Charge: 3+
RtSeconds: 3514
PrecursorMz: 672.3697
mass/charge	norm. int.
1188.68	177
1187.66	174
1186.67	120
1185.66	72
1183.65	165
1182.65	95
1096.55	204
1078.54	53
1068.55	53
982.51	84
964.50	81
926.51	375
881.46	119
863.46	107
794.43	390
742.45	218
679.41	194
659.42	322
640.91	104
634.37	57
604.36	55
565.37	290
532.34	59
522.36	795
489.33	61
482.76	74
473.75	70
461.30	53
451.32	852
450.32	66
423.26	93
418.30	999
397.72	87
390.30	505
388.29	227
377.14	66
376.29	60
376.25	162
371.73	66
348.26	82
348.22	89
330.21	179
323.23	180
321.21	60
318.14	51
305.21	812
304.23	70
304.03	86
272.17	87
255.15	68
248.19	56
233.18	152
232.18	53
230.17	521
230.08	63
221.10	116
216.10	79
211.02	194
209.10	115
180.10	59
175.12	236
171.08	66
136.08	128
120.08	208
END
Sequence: (tmtpro)-IFNDSTNIM(ox)HAK(tmtpro)
Est. probability: 99%
Precursor mass error: +3.5 ppm
Cleavages seen: 8 of 11
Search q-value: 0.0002
Neutral mass: 2014.087 Da
Order not fixed by the main ion series: T6-M9
Fragment matches:
| m/z | ion |
|---|---|
| 120.08 | immonium F |
| 209.10 | internal HA |
| 216.10 | internal TN |
| 230.08 | internal ND |
| 305.21 | tag ion |
| 330.21 | y3++ |
| 377.14 | internal FND |
| 390.30 | a1 |
| 418.30 | b1 |
| 451.32 | y1 |
| 522.36 | y2 |
| 565.37 | b2 |
| 659.42 | y3 |
| 679.41 | b3 |
| 742.45 | y4-CH4SO |
| 794.43 | b4 |
| 863.46 | b5-H2O |
| 881.46 | b5 |

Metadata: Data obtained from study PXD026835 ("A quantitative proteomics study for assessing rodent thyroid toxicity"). In terms of species, the sample is from Rattus norvegicus. Sample details: strain: Wistar (RjHan:WI), male; material: liver; fraction: 1. Protease used: trypsin. Instrument and fragmentation method: Q Exactive HF, HCD.